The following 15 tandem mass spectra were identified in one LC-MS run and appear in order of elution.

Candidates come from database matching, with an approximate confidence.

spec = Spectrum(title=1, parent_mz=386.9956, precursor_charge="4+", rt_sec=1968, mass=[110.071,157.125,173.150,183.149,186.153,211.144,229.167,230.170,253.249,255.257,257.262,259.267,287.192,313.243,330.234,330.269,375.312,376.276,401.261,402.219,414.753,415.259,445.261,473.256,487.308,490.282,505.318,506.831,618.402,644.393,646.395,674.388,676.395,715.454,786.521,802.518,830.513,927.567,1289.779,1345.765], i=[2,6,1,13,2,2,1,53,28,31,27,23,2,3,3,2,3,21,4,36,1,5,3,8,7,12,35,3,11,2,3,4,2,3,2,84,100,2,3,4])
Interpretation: (tmt)-GDAK(tmt)PIEK(tmt)
Confidence: 99%
Molecular formula: C61[13C]12H124N13[15N]3O19
Monoisotopic mass: 1543.9542 Da
Order not fixed by the main ion series: none
Fragment ions: 376.276 y1, 505.318 y2, 618.402 y3, 715.454 y4, 287.192 b1, 402.219 b2, 473.256 b3, 830.513 b4, 927.567 b5, 487.308 y2-H2O, 445.261 a3, 802.518 a4, 183.149 int PI-CO, 211.144 int PI, 230.170 intact tag

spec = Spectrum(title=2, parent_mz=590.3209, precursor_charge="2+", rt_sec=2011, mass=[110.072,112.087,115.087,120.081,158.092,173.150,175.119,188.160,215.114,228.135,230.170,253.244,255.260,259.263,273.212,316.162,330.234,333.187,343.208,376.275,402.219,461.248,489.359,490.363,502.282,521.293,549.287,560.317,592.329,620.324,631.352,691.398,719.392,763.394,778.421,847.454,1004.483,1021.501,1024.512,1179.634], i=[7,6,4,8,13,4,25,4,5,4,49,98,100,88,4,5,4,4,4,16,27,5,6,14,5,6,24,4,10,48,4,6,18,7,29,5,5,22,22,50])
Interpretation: (tmt)-GDFAVQTGR
Confidence: 99%
Molecular formula: C48[13C]4H83N14[15N]O16
Monoisotopic mass: 1178.6247 Da
Order not fixed by the main ion series: G1-D2, T7-G8
Fragment ions: 175.119 y1, 333.187 y3, 461.248 y4, 560.317 y5, 631.352 y6, 778.421 y7, 402.219 b2, 549.287 b3, 620.324 b4, 719.392 b5, 847.454 b6, 158.092 y1-NH3, 215.114 y2-NH3, 316.162 y3-NH3, 521.293 a3, 592.329 a4, 691.398 a5, 1179.634 p, 112.087 immonium R-NH3, 120.081 immonium F, 230.170 intact tag

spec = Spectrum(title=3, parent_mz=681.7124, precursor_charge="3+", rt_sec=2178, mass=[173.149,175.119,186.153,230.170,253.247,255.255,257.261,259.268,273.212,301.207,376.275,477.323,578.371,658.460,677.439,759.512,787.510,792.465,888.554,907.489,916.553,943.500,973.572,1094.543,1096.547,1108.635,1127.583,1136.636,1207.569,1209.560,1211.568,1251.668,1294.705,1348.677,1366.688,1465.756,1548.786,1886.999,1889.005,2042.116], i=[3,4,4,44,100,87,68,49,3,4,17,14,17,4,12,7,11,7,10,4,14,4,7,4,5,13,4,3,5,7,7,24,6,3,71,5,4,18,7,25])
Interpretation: (tmt)-AK(tmt)EEGYDDVTTK(tmt)
Confidence: 99%
Molecular formula: C81[13C]12H150N17[15N]3O30
Monoisotopic mass: 2042.1140 Da
Order not fixed by the main ion series: none
Fragment ions: 376.275 y1, 477.323 y2, 578.371 y3, 677.439 y4, 792.465 y5, 907.489 y6, 1127.583 y8, 301.207 b1, 658.460 b2, 787.510 b3, 916.553 b4, 973.572 b5, 1136.636 b6, 1251.668 b7, 1366.688 b8, 1465.756 b9, 1348.677 b8-H2O, 1548.786 b10-H2O, 273.212 a1, 759.512 a3, 888.554 a4, 1108.635 a6, 230.170 intact tag

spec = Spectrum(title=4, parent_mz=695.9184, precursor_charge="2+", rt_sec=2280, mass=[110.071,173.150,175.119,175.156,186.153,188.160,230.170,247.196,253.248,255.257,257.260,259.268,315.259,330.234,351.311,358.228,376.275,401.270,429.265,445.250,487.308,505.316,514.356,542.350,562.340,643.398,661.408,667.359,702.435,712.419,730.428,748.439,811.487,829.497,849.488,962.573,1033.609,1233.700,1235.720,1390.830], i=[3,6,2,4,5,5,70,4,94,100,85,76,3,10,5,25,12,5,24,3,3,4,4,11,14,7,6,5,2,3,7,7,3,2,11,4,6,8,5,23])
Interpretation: (tmt)-QAITSVGEK(tmt)
Confidence: 99%
Molecular formula: C55[13C]8H109N13[15N]2O19
Monoisotopic mass: 1389.8233 Da
Order not fixed by the main ion series: none
Fragment ions: 376.275 y1, 505.316 y2, 562.340 y3, 661.408 y4, 748.439 y5, 849.488 y6, 962.573 y7, 1033.609 y8, 358.228 b1, 429.265 b2, 542.350 b3, 643.398 b4, 730.428 b5, 829.497 b6, 487.308 y2-H2O, 712.419 b5-H2O, 811.487 b6-H2O, 330.234 a1, 401.270 a2, 514.356 a3, 702.435 a5, 1390.830 p, 230.170 intact tag

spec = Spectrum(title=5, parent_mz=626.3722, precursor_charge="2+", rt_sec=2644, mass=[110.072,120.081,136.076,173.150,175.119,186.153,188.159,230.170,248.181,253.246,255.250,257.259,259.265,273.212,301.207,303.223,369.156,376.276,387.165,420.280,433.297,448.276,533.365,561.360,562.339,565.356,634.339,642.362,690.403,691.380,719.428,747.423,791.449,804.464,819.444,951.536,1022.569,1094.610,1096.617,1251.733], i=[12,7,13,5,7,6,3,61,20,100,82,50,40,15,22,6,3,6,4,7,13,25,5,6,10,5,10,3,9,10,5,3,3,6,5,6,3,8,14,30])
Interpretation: (tmt)-AFIEEGK(tmt)
Confidence: 99%
Molecular formula: C52[13C]8H96N10[15N]2O16
Monoisotopic mass: 1250.7276 Da
Order not fixed by the main ion series: none
Fragment ions: 376.276 y1, 433.297 y2, 562.339 y3, 691.380 y4, 804.464 y5, 951.536 y6, 301.207 b1, 448.276 b2, 561.360 b3, 690.403 b4, 819.444 b5, 273.212 a1, 420.280 a2, 533.365 a3, 791.449 a5, 1251.733 p, 120.081 immonium F, 230.170 intact tag

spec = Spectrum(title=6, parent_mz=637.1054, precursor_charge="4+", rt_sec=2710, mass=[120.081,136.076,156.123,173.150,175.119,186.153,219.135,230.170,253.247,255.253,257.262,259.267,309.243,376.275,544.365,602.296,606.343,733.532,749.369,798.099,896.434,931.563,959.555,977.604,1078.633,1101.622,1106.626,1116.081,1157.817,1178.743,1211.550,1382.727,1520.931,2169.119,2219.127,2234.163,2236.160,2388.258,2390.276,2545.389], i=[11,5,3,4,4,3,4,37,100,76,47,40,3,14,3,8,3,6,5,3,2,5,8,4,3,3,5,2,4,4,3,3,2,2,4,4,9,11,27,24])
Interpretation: (tmt)-GEGEFFEADK(tmt)EDK(tmt)K(tmt)
Confidence: 90%
Molecular formula: C103[13C]16H185N21[15N]4O35
Monoisotopic mass: 2544.3883 Da
Order not fixed by the main ion series: G1-E4, A8-D9, E11-D12
Fragment ions: 376.275 y1, 733.532 y2, 977.604 y4, 1520.931 y7, 602.296 b4, 749.369 b5, 896.434 b6, 1211.550 b9, 2545.389 p, 120.081 immonium F, 230.170 intact tag

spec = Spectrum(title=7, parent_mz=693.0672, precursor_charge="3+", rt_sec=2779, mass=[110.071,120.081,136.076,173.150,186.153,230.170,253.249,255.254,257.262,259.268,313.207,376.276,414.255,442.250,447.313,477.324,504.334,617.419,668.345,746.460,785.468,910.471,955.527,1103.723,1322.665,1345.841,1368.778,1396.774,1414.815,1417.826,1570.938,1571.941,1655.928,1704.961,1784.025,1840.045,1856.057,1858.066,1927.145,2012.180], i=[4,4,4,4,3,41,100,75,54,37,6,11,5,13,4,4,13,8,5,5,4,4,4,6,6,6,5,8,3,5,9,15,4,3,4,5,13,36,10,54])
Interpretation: (tmt)-M(ox)EPELEK(tmt)EIGAK(tmt)
Confidence: 90%
Molecular formula: C83[13C]12H160N17[15N]3O28S
Monoisotopic mass: 2076.1745 Da
Order not fixed by the main ion series: M1-E2, P3-E4, L5-E6
Fragment ions: 376.276 y1, 447.313 y2, 504.334 y3, 617.419 y4, 746.460 y5, 1103.723 y6, 1345.841 y8, 1571.941 y10, 442.250 b2-CH4SO, 668.345 b4-CH4SO, 910.471 b6-CH4SO, 1396.774 b8-CH4SO, 230.170 intact tag

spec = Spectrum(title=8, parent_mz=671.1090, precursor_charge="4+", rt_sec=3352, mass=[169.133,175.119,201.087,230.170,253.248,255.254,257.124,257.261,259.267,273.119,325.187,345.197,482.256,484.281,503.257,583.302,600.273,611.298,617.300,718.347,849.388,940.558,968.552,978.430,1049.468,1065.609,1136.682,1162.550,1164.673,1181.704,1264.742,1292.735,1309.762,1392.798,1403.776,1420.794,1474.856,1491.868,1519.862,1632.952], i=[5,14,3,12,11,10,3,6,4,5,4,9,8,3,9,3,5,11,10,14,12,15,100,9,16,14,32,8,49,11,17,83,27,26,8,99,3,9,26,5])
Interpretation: (tmt)-DHEK(tmt)PVQQVIAEMTNGGVDR
Confidence: 99%
Molecular formula: C108[13C]8H191N31[15N]2O37S
Monoisotopic mass: 2680.4008 Da
Order not fixed by the main ion series: G16-D19
Fragment ions: 175.119 y1, 503.257 y5, 617.300 y6, 718.347 y7, 849.388 y8, 978.430 y9, 1049.468 y10, 1162.550 y11, 345.197 b1, 482.256 b2, 611.298 b3, 968.552 b4, 1065.609 b5, 1164.673 b6, 1292.735 b7, 1420.794 b8, 1519.862 b9, 1632.952 b10, 273.119 y2-NH3, 600.273 y6-NH3, 1403.776 b8-NH3, 583.302 a3, 940.558 a4, 1136.682 a6, 1264.742 a7, 1392.798 a8, 1491.868 a9, 201.087 int AE, 257.124 int QQ, 325.187 int PVQ, 230.170 intact tag

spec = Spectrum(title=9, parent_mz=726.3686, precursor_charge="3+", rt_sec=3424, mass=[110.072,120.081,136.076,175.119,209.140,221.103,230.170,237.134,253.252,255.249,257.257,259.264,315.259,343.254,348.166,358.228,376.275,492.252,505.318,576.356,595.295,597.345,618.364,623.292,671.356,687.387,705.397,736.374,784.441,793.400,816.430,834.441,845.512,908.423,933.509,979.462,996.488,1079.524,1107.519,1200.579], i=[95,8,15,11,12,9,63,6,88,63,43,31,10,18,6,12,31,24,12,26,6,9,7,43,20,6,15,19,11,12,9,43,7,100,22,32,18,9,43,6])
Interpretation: [+229.1629]-IC[+45.9877]MLGDAQHVEEAEK[+229.1629]
Confidence: 90%
Fragment ions: 376.275 y1, 505.318 y2, 576.356 y3, 705.397 y4, 834.441 y5, 933.509 y6, 343.254 b1, 492.252 b2, 623.292 b3, 736.374 b4, 793.400 b5, 908.423 b6, 979.462 b7, 1107.519 b8, 687.387 y4-H2O, 816.430 y5-H2O, 315.259 a1, 595.295 a3, 1079.524 a8, 209.140 int HV-CO, 237.134 int HV, 110.072 immonium H, 230.170 intact tag

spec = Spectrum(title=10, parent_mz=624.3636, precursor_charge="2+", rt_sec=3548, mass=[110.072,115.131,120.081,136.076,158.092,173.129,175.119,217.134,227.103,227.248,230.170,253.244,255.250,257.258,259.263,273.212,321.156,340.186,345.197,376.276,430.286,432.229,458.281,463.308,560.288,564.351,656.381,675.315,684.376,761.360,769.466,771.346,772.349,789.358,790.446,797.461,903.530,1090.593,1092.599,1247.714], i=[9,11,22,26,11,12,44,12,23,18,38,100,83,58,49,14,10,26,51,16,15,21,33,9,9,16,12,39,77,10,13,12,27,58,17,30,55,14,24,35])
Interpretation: (tmt)-DLPEILYR
Confidence: 99%
Molecular formula: C55[13C]4H95N12[15N]O16
Monoisotopic mass: 1246.7124 Da
Order not fixed by the main ion series: P3-E4, L6-Y7
Fragment ions: 175.119 y1, 564.351 y4, 790.446 y6, 903.530 y7, 345.197 b1, 458.281 b2, 684.376 b4, 797.461 b5, 158.092 y1-NH3, 321.156 y2-NH3, 430.286 a2, 656.381 a4, 769.466 a5, 1247.714 p, 340.186 int LPE, 136.076 immonium Y, 230.170 intact tag

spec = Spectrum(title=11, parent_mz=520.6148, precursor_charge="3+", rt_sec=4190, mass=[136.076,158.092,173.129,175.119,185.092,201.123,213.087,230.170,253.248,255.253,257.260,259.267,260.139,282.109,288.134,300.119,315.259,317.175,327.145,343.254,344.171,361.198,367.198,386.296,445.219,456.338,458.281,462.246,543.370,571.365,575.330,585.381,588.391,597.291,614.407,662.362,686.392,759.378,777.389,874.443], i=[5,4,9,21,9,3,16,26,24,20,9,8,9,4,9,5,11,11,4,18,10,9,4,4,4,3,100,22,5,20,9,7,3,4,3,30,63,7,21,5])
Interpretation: (tmt)-LDIDPDSITWR
Confidence: 99%
Molecular formula: C67[13C]4H111N16[15N]O22
Monoisotopic mass: 1558.8194 Da
Order not fixed by the main ion series: none
Fragment ions: 175.119 y1, 361.198 y2, 462.246 y3, 575.330 y4, 662.362 y5, 777.389 y6, 874.443 y7, 343.254 b1, 458.281 b2, 571.365 b3, 686.392 b4, 158.092 y1-NH3, 344.171 y2-NH3, 445.219 y3-NH3, 759.378 y6-H2O, 315.259 a1, 543.370 a3, 173.129 int SI-CO, 185.092 int DP-CO, 201.123 int SI, 213.087 int DP, 260.139 int TW-CO, 282.109 int PDS-H2O, 288.134 int TW, 300.119 int PDS, 230.170 intact tag

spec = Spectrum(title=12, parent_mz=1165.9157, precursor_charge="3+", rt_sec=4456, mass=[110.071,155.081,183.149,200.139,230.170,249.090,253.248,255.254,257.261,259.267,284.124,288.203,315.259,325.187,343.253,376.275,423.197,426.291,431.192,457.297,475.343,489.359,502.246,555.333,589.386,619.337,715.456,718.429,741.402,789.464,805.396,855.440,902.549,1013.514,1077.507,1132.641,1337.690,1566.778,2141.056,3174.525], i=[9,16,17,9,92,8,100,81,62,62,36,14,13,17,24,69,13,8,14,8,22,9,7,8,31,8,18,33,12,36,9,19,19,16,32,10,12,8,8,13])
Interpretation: (tmt)-LM(ox)EGENTGPINIGNPGEFTM(ox)TELAENVK(tmt)
Confidence: 90%
Molecular formula: C144[13C]8H245N35[15N]2O52S2
Monoisotopic mass: 3494.7315 Da
Order not fixed by the main ion series: M2-E3, G4-E5, N6-G8, P9-M20, T21-E22
Fragment ions: 376.275 y1, 475.343 y2, 589.386 y3, 718.429 y4, 789.464 y5, 902.549 y6, 1132.641 y8, 343.253 b1, 619.337 b3, 805.396 b5, 1077.507 b8, 426.291 b2-CH4SO, 555.333 b3-CH4SO, 741.402 b5-CH4SO, 855.440 b6-CH4SO, 1013.514 b8-CH4SO, 1337.690 b11-CH4SO, 315.259 a1, 284.124 int PGE, 325.187 int PIN, 431.192 int PGEF, 230.170 intact tag

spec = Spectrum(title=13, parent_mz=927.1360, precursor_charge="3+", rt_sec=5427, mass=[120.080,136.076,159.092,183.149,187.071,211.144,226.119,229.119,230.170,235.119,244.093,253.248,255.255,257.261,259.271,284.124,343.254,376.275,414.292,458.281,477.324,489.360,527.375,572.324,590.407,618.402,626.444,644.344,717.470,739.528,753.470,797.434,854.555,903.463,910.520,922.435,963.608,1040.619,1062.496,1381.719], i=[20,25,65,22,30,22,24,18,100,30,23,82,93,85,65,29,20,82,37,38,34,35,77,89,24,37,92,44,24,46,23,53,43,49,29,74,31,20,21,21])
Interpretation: (tmt)-EVADYDWTEEWYPLYLTK(tmt)
Confidence: 90%
Molecular formula: C127[13C]8H189N23[15N]2O38
Monoisotopic mass: 2778.3834 Da
Order not fixed by the main ion series: E1-V2, A3-D4, Y5-D6, W7-Y12, P13-L14
Fragment ions: 376.275 y1, 477.324 y2, 590.407 y3, 753.470 y4, 963.608 y6, 458.281 b2, 644.344 b4, 922.435 b6, 136.076 immonium Y, 159.092 immonium W, 230.170 intact tag

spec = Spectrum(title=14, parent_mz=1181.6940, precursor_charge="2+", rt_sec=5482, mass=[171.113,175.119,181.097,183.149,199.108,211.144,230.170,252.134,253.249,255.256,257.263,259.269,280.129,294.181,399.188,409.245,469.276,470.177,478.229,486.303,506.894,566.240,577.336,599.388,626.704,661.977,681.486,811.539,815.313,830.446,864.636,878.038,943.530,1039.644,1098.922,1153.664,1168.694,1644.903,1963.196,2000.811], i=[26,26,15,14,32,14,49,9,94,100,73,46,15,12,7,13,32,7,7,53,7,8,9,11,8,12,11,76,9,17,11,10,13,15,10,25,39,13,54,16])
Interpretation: (ac)-ASPTPLLK(tmt)DELDIVIPTIR
Confidence: 90%
Molecular formula: C105[13C]4H185N24[15N]O32
Monoisotopic mass: 2361.3722 Da
Order not fixed by the main ion series: A1-T4, P5-D9, L11-D12, I13-V14, P16-I18
Fragment ions: 175.119 y1, 486.303 y4, 599.388 y5, 811.539 y7, 1039.644 y9, 1168.694 y10, 399.188 b4, 469.276 y4-NH3, 280.129 b3-H2O, 478.229 b5-H2O, 409.245 int PTPL, 681.486 int PLLK(tmt), 230.170 intact tag

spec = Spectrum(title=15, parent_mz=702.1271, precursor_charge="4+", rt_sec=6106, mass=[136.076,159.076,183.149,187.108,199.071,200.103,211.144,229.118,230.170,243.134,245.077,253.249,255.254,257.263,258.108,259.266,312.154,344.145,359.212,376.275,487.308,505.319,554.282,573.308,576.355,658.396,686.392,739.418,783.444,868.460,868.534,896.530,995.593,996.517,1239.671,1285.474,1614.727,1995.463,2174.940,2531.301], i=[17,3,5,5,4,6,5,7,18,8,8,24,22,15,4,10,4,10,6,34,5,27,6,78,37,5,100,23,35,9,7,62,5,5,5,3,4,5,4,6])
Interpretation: (tmt)-EVDLPLVEDVLESAAQEYAEK(tmt)
Confidence: 99%
Molecular formula: C119[13C]8H203N25[15N]2O43
Monoisotopic mass: 2804.4737 Da
Order not fixed by the main ion series: V2-D3, E8-D9, V10-A15
Fragment ions: 376.275 y1, 505.319 y2, 576.355 y3, 739.418 y4, 868.460 y5, 996.517 y6, 359.212 b1, 573.308 b3, 686.392 b4, 783.444 b5, 896.530 b6, 995.593 b7, 1239.671 b9, 487.308 y2-H2O, 658.396 a4, 868.534 a6, 159.076 int SA, 183.149 int LP-CO, 200.103 int AQ, 211.144 int LP, 229.118 int DL, 243.134 int LE, 245.077 int ED, 258.108 int QE, 344.145 int VED, 554.282 int PLVED, 136.076 immonium Y, 230.170 intact tag

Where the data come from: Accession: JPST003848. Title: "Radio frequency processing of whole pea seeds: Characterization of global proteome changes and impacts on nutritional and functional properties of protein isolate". Organism of origin: Lathyrus oleraceus subsp. oleraceus. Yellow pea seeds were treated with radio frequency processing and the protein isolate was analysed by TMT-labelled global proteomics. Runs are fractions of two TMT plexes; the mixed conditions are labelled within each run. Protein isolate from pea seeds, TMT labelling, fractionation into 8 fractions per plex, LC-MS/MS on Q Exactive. Experimental condition: material: seed protein isolate. Enzymatic digestion was performed using trypsin. The mass spectrometer was Q Exactive.